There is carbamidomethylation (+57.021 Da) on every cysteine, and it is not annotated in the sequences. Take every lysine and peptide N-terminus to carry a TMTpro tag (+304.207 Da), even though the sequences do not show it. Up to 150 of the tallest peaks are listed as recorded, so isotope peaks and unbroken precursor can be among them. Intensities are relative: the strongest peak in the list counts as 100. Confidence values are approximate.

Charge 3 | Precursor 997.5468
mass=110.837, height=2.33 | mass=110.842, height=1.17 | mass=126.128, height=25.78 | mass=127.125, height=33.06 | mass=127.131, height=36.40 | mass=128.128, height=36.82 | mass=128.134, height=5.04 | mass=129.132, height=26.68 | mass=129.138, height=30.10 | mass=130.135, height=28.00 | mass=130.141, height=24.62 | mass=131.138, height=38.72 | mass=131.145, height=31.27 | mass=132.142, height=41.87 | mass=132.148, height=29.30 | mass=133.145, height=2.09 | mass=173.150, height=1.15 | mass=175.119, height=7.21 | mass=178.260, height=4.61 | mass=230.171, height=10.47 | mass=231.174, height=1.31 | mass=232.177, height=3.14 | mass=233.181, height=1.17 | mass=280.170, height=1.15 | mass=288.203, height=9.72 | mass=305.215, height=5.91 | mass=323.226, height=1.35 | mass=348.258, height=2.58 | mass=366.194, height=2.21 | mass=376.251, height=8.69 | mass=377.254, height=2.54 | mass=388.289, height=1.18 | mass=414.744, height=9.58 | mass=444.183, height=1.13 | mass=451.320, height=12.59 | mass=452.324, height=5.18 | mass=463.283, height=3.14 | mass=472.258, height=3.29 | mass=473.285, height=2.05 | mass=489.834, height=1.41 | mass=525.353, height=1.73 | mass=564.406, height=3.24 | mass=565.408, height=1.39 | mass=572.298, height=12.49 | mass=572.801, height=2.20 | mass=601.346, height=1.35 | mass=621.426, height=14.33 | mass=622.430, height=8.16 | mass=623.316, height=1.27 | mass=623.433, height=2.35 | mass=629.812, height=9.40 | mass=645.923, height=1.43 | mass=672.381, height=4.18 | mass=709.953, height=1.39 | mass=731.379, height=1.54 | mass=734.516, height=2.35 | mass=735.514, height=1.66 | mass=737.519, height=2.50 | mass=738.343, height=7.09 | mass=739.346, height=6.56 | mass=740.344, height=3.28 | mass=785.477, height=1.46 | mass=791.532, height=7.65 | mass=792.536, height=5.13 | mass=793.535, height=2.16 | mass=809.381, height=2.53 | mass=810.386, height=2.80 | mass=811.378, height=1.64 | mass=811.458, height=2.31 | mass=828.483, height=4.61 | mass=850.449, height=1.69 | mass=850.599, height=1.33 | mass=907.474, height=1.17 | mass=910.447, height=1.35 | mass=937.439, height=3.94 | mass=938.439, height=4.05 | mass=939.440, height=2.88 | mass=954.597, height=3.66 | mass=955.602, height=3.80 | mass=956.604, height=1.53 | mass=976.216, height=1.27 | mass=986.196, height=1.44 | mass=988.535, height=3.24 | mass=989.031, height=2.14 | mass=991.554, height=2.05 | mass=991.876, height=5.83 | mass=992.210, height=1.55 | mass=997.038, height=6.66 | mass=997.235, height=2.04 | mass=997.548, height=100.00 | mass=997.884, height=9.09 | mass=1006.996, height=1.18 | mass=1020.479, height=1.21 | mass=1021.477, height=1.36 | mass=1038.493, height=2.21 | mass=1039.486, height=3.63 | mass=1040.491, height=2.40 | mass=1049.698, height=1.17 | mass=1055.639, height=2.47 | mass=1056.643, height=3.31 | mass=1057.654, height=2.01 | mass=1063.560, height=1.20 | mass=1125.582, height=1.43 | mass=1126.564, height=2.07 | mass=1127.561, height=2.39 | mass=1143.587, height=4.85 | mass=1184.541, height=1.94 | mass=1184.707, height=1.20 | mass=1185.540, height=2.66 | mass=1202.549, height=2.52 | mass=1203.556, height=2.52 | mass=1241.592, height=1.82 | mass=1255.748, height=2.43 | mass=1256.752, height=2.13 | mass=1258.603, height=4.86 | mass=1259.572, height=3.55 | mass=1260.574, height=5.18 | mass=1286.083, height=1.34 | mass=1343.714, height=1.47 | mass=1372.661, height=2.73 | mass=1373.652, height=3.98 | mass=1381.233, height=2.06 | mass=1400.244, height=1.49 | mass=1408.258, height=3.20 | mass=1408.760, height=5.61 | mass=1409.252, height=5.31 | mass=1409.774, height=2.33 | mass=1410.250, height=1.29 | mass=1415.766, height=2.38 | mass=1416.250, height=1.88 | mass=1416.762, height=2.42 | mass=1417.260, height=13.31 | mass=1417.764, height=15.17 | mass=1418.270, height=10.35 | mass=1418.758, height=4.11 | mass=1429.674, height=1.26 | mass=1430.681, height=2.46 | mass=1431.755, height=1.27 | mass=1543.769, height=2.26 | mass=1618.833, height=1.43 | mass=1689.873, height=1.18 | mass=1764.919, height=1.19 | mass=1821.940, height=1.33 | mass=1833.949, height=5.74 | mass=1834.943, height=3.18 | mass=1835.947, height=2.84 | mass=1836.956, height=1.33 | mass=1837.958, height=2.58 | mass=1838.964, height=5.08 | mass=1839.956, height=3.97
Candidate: KIQALQQQADDAEDRAQGLQR
Probability: 99%
Chemical formula: C113[13C]14H214N36[15N]4O42 | Calculated mass: 2989.6190 Da | Error: -0.2 ppm | Cleavages seen: 15 of 20 | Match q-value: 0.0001 | Protein: Tropomyosin alpha-4 chain (Tpm4, Q6IRU2) | Position in protein: 13-33 | Protein's organism: Mus musculus
Assigned peaks: 997.548 -> prec(3+), 132.142 -> tag reporter, 131.138 -> tag reporter, 128.128 -> tag reporter, 127.131 -> tag reporter, 127.125 -> tag reporter, 131.145 -> tag reporter, 129.138 -> tag reporter, 132.148 -> tag reporter, 130.135 -> tag reporter, 129.132 -> tag reporter, 126.128 -> tag reporter, 130.141 -> tag reporter, 572.298 -> y10(2+), 414.744 -> y7(2+), 629.812 -> y11(2+), 997.884 -> prec(3+) M+1, 175.119 -> y1, 305.215 -> whole tag, 991.876 -> prec-17(3+), 128.134 -> tag reporter, 1258.603 -> y11, 1143.587 -> y10, 828.483 -> y7, 672.381 -> y6, 1373.652 -> y12, 472.258 -> y8(2+), 737.519 -> b1, 1127.561 -> y20(2+), 811.458 -> y7-17, 572.801 -> y10(2+) M+1, 133.145 -> tag reporter, 1126.564 -> y10-17, 473.285 -> y4, 991.554 -> prec-18(3+), 1241.592 -> y11-17, 525.353 -> b4(2+), 992.210 -> prec-17(3+) M+1, 1400.244 -> b20-17(2+), 1125.582 -> y10-18, 645.923 -> b6(2+), 489.834 -> b3(2+), 709.953 -> b7(2+), 601.346 -> y5, 850.599 -> b2, 1006.996 -> y18(2+), 1049.698 -> b4
Another precursor seems to contribute: ASCDAQTYGIGLK, charge 2, m/z 996.54; its peaks: 451.320 -> y1, 463.283 -> b2, 564.406 -> y2, 621.426 -> y3, 623.316 -> b3, 738.343 -> b4, 791.532 -> y5, 809.381 -> b5, 937.439 -> b6, 954.597 -> y6, 1038.493 -> b7, 1055.639 -> y7

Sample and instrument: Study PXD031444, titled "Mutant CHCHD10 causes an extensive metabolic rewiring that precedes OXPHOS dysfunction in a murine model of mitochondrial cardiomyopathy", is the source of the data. The analysed material came from Mus musculus. Sample conditions: material: heart. Digested with trypsin. The mass spectrometer used was Orbitrap Fusion Lumos, with HCD as the fragmentation method.